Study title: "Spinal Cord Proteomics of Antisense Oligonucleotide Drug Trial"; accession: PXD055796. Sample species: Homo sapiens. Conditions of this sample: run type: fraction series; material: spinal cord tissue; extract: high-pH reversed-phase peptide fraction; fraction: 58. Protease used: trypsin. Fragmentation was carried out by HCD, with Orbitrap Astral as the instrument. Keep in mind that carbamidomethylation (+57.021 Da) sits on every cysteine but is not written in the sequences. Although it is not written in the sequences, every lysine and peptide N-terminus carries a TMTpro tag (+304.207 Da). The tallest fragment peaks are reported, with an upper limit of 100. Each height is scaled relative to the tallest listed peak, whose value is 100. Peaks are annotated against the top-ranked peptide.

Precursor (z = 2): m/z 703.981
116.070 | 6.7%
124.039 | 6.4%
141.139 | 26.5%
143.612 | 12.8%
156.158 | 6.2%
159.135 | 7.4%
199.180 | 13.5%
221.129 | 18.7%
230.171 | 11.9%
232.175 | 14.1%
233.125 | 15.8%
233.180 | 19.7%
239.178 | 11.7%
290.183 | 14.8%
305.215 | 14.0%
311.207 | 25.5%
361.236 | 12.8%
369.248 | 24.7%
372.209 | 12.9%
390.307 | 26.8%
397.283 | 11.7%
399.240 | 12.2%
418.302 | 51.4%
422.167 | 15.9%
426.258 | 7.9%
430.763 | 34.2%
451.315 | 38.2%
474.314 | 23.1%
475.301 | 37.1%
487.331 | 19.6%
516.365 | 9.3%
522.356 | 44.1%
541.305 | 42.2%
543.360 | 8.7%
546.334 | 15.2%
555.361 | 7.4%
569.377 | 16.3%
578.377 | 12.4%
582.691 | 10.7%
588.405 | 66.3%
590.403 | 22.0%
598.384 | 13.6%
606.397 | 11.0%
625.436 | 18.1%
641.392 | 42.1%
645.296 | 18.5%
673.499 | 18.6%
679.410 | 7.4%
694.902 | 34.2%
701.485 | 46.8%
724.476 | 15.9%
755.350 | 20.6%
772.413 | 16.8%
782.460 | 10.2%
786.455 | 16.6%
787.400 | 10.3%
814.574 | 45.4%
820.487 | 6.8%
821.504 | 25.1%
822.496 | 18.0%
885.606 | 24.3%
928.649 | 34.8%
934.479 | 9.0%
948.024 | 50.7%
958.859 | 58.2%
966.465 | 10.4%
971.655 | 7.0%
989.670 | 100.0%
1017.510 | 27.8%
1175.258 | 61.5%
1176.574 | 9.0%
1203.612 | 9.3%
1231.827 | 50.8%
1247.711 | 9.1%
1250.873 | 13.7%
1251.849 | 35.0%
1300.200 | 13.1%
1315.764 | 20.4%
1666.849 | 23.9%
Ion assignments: 451.315 -> y1 | 522.356 -> y2 | 989.670 -> y7 | 418.302 -> b1 | 588.405 -> b3 | 701.485 -> b4 | 814.574 -> b5 | 885.606 -> b6 | 390.307 -> a1 | 369.248 -> int LLAA | 397.283 -> int GLLL | 305.215 -> whole tag
Best candidate: IGLLLAAK [95%]
Formula: C54[13C]14H121N11[15N]4O15 | Calculated monoisotopic mass: 1405.9518 Da | Backbone bonds with an ion: 6 of 7 | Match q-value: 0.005 | Protein: Metalloendopeptidase OMA1, mitochondrial (OMA1, Q96E52) | Position in protein: 398-405 | Species: Homo sapiens | Precursor neutral mass: 1405.947 Da | Residues whose order the peaks leave open: G2-L3